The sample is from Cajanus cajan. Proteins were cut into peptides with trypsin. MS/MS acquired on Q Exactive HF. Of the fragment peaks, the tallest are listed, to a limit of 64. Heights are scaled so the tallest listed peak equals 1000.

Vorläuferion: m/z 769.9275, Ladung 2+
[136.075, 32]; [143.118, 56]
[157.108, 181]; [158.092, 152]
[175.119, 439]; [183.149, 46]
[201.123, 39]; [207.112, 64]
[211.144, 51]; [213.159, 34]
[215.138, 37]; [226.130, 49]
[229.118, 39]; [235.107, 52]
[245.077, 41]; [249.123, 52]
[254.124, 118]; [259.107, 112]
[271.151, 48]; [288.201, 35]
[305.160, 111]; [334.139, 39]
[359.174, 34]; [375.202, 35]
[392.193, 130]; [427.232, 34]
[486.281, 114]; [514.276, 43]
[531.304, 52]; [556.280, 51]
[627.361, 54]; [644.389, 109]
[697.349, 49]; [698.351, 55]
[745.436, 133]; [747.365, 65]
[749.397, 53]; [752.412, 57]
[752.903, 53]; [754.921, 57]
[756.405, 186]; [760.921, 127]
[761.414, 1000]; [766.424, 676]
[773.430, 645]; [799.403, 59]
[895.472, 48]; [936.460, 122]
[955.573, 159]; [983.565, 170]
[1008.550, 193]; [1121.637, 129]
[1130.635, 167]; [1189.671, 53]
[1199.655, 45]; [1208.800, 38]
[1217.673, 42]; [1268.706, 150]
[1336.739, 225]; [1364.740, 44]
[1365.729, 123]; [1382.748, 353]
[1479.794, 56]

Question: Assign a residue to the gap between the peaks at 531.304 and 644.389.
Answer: Gap: 113.085 | Match: leucine or isoleucine (L/I) | Residue mass: 113.084

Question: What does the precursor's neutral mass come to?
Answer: 1537.840 Da, obtained as 2 × (m/z − 1.00728).

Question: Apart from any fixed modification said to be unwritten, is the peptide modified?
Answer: Nope.

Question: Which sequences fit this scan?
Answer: RNFLLEPLFSFR
P(correct): 0.99
Could also be: n/a

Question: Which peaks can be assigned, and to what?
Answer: 175.119 y(1); 766.424 y(6); 895.472 y(7); 1008.550 y(8); 1121.637 y(9); 1268.706 y(10); 1382.748 y(11); 271.151 b(2); 531.304 b(4); 644.389 b(5); 773.430 b(6); 983.565 b(8); 1130.635 b(9); 1217.673 b(10); 1364.740 b(11); 157.108 y(1)-H2O; 158.092 y(1)-NH3; 305.160 y(2)-NH3; 392.193 y(3)-NH3; 749.397 y(6)-NH3; 375.202 y(6)-NH3^2+; 1365.729 y(11)-NH3; 254.124 b(2)-NH3; 514.276 b(4)-NH3; 627.361 b(5)-NH3; 756.405 b(6)-NH3; 427.232 b(7)-NH3^2+; 1199.655 b(10)-H2O; 745.436 a(6); 955.573 a(8); 1189.671 a(10); 1336.739 a(11); 760.921 prec-H2O^2+; 761.414 prec-NH3^2+; 183.149 int PL-CO; 207.112 int FS-CO; 211.144 int PL; 235.107 int FS